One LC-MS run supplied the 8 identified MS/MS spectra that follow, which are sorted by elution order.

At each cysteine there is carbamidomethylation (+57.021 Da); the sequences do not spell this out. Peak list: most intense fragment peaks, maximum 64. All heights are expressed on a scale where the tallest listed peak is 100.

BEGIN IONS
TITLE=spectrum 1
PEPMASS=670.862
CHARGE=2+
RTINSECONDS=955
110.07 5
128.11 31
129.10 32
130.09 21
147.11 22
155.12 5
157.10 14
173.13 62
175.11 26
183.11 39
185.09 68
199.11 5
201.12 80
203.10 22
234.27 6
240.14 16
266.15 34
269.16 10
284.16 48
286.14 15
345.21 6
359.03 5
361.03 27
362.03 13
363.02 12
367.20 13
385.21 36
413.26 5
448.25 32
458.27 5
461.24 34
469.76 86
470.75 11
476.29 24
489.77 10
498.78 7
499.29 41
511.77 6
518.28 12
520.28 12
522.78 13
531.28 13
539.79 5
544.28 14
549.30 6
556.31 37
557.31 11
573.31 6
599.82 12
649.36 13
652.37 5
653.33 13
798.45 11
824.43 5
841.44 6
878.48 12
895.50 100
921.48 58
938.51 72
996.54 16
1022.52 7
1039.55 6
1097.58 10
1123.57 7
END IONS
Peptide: (carb)-VTTTPKNGPGPTK
Assignment confidence: 85%
Lower-ranked matches: VTTTPK(carb)NGPGPTK, 15%
These differ only in where the modification sits.
Annotated peaks, assuming the first: [(895.50, "y9"), (921.48, "b9-H2O"), (499.29, "y5"), (556.31, "y6"), (385.21, "y4-NH3"), (461.24, "b9-H2O^2"), (448.25, "y9^2"), (129.10, "y1-H2O"), (147.11, "y1"), (130.09, "y1-NH3"), (996.54, "y10"), (653.33, "y7-NH3"), (878.48, "y9-NH3"), (599.82, "y12^2"), (798.45, "y8"), (1097.58, "y11"), (489.77, "y10-H2O^2"), (498.78, "y10^2"), (345.21, "y3"), (549.30, "y11^2"), (824.43, "b8-H2O")]

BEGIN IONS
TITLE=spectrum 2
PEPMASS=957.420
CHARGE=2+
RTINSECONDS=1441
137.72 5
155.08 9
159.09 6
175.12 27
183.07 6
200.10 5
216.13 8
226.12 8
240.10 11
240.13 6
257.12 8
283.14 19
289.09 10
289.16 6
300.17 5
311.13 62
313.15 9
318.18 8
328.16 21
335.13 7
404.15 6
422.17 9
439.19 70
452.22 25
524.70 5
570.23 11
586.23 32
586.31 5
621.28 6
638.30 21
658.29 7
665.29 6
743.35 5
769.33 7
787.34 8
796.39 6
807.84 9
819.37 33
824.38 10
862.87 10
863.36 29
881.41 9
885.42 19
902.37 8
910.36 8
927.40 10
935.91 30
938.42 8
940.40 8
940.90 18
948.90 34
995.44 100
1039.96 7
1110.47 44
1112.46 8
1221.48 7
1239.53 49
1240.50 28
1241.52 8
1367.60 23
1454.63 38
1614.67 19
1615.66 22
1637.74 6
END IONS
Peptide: (carb)-KQCSKEDGGGWWYNR
Assignment confidence: 99%
Lower-ranked matches: none
Annotated peaks: [(995.44, "y8"), (1239.53, "y10"), (1110.47, "y9"), (1454.63, "y12"), (948.90, "prec-NH3^2"), (863.36, "y14-NH3^2"), (175.12, "y1"), (452.22, "y3"), (1367.60, "y11"), (638.30, "y4"), (283.14, "b2-NH3"), (1614.67, "y13"), (289.09, "internal-QC"), (862.87, "y14-H2O^2"), (824.38, "y5"), (807.84, "y13^2"), (881.41, "y6"), (216.13, "internal-SK"), (938.42, "y7"), (787.34, "b6-NH3"), (902.37, "b7-NH3"), (658.29, "b5-NH3"), (159.09, "immonium W"), (621.28, "y4-NH3"), (289.16, "y2"), (300.17, "b2")]

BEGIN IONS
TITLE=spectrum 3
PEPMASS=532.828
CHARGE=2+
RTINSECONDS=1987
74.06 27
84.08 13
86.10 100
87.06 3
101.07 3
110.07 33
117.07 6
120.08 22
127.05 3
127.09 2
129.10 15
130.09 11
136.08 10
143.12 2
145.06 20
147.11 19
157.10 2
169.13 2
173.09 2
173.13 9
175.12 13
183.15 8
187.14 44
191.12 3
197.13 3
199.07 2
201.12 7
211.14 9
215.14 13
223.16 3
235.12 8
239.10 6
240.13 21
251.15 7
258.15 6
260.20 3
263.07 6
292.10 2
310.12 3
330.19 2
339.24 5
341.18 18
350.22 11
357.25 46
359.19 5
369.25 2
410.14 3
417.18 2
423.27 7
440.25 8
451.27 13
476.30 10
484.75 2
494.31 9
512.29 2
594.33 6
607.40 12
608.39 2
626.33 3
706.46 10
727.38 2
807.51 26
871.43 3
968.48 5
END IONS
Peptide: (carb)-TLTVLHPLK
Assignment confidence: 99%
Lower-ranked matches: none
Annotated peaks: [(86.10, "immonium L/I"), (357.25, "y3"), (187.14, "internal-LT-CO"), (110.07, "immonium H"), (74.06, "immonium T"), (807.51, "y7"), (240.13, "b2-H2O"), (145.06, "b1"), (147.11, "y1"), (341.18, "b3-H2O"), (129.10, "y1-H2O"), (215.14, "internal-LT"), (451.27, "internal-TVLH"), (84.08, "immonium K-NH3"), (607.40, "y5"), (350.22, "internal-VLH"), (130.09, "y1-NH3"), (706.46, "y6"), (476.30, "y4-H2O"), (494.31, "y4"), (211.14, "internal-PL"), (173.13, "internal-TV-CO"), (235.12, "internal-HP"), (183.15, "internal-PL-CO"), (440.25, "b4-H2O"), (201.12, "internal-TV"), (251.15, "internal-LH"), (258.15, "b2"), (117.07, "a1"), (339.24, "y3-H2O"), (359.19, "b3"), (260.20, "y2"), (223.16, "internal-LH-CO"), (197.13, "internal-LT-H2O")]

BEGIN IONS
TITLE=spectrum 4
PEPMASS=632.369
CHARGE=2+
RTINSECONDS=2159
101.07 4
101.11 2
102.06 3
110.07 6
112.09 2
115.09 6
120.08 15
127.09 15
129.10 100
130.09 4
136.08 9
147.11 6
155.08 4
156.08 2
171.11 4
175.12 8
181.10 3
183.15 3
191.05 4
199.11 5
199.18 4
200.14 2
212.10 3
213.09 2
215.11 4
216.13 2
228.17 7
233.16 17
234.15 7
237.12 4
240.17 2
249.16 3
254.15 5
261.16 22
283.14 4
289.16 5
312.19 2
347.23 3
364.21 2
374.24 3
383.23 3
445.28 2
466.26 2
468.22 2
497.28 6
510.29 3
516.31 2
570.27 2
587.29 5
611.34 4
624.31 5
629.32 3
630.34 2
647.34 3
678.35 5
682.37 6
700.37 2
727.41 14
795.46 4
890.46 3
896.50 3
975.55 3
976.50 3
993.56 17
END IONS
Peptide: (carb)-VKPTLATYLSK
Assignment confidence: 99%
Lower-ranked matches: none
Annotated peaks: [(129.10, "y1-H2O"), (993.56, "y9"), (136.08, "immonium Y"), (234.15, "y2"), (115.09, "a1"), (497.28, "y9^2"), (682.37, "y6"), (147.11, "y1"), (254.15, "b2-NH3"), (130.09, "y1-NH3"), (795.46, "y7"), (611.34, "y5"), (896.50, "y8"), (510.29, "y4"), (383.23, "internal-PTLA"), (647.34, "internal-PTLATY"), (347.23, "y3"), (975.55, "y9-H2O"), (101.11, "immonium K"), (312.19, "internal-PTL"), (216.13, "y2-H2O")]

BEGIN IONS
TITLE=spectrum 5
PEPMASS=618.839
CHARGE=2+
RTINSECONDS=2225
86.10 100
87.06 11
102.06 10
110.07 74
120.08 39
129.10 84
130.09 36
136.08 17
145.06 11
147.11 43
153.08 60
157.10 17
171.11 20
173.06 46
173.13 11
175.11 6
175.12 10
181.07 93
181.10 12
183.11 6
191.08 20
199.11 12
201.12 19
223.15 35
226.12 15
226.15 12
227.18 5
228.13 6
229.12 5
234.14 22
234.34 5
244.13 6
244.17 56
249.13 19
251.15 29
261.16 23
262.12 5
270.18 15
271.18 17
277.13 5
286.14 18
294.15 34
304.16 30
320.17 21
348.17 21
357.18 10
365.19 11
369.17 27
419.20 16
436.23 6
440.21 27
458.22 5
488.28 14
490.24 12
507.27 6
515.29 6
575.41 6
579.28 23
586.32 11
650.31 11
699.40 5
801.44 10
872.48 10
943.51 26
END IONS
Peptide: (carb)-HLAAALENLNK
Assignment confidence: 99%
Lower-ranked matches: none
Annotated peaks: [(86.10, "immonium L/I"), (181.07, "b1"), (129.10, "y1-H2O"), (110.07, "immonium H"), (153.08, "a1"), (147.11, "y1"), (130.09, "y1-NH3"), (294.15, "b2"), (943.51, "y9"), (261.16, "y2"), (488.28, "y4"), (87.06, "immonium N"), (365.19, "b3"), (872.48, "y8"), (357.18, "internal-LEN"), (801.44, "y7"), (102.06, "immonium E"), (507.27, "b5"), (244.13, "y2-NH3"), (436.23, "b4")]

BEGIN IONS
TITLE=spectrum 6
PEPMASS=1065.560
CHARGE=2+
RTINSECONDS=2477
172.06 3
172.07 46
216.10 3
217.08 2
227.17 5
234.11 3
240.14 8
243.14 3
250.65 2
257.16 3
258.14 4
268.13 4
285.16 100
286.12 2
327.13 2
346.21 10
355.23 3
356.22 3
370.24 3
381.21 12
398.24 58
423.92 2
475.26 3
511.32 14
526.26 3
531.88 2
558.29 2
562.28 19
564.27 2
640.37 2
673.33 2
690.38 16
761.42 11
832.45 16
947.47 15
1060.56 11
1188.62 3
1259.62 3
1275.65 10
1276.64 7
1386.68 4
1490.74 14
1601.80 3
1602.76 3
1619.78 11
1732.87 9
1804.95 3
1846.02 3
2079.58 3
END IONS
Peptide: (carb)-QLLLESQSQLDAAKSEAQK
Assignment confidence: 99%
Lower-ranked matches: none
Annotated peaks: [(285.16, "b2"), (398.24, "b3"), (172.07, "b1"), (562.28, "y5"), (690.38, "y6"), (832.45, "y8"), (947.47, "y9"), (511.32, "b4"), (1490.74, "y14"), (381.21, "b3-NH3"), (1060.56, "y10"), (1619.78, "y15"), (761.42, "y7"), (346.21, "y3"), (1275.65, "y12"), (1732.87, "y16"), (227.17, "internal-LL"), (268.13, "b2-NH3"), (258.14, "y2-NH3"), (1386.68, "y13-NH3"), (243.14, "internal-LE"), (1188.62, "y11"), (1602.76, "y15-NH3"), (370.24, "a3"), (356.22, "internal-LLE"), (216.10, "internal-SQ"), (257.16, "a2"), (217.08, "internal-ES"), (640.37, "b5")]

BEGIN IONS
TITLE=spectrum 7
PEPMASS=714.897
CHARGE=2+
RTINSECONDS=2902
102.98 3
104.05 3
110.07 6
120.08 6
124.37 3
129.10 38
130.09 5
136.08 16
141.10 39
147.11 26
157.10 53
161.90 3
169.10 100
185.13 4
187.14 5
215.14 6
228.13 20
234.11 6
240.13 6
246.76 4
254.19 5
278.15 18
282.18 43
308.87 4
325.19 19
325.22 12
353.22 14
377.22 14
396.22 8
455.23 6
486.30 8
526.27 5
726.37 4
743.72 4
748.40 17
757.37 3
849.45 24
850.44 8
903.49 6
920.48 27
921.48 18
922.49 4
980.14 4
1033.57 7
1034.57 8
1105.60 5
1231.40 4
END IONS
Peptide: (carb)-LAPALATGNTVVMK
Assignment confidence: 99%
Lower-ranked matches: none
Annotated peaks: [(169.10, "internal-AP"), (157.10, "b1"), (282.18, "internal-PAL"), (141.10, "internal-AP-CO"), (129.10, "a1"), (920.48, "y9"), (147.11, "y1"), (849.45, "y8"), (228.13, "b2"), (325.19, "b3"), (278.15, "y2"), (748.40, "y7"), (377.22, "y3"), (353.22, "internal-APAL"), (396.22, "b4"), (1034.57, "y10 isotope"), (1033.57, "y10"), (240.13, "internal-APA"), (130.09, "y1-NH3"), (185.13, "internal-AL"), (104.05, "immonium M")]

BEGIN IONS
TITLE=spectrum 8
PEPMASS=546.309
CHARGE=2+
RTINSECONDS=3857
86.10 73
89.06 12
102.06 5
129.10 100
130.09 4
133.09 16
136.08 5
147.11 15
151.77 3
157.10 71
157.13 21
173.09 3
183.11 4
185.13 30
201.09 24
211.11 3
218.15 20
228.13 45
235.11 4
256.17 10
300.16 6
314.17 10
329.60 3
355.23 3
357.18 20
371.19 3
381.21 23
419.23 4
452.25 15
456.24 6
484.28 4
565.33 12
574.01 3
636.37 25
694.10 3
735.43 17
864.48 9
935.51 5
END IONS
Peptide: (carb)-LAEVALAYAK
Assignment confidence: 99%
Lower-ranked matches: none
Annotated peaks: [(129.10, "a1"), (86.10, "immonium L/I"), (157.10, "b1"), (228.13, "b2"), (185.13, "internal-AL"), (636.37, "y6"), (201.09, "internal-AE"), (381.21, "y3"), (157.13, "internal-AL-CO"), (218.15, "y2"), (357.18, "b3"), (735.43, "y7"), (452.25, "y4"), (147.11, "y1"), (565.33, "y5"), (256.17, "internal-ALA"), (864.48, "y8"), (300.16, "internal-AEV"), (456.24, "b4"), (935.51, "y9"), (136.08, "immonium Y"), (102.06, "immonium E"), (235.11, "internal-AY"), (419.23, "internal-ALAY"), (130.09, "y1-NH3"), (355.23, "internal-VALA"), (173.09, "internal-AE-CO")]

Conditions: Sample species: Homo sapiens. Sample details: material: lung tissue; clinical group: lung squamous cell carcinoma tumor; method: label-free LC-MS/MS, Q Exactive, basic reversed-phase fractionation; fraction: bRPLC fraction 02. Enzyme used for proteolysis: trypsin. Spectra were acquired by HCD fragmentation.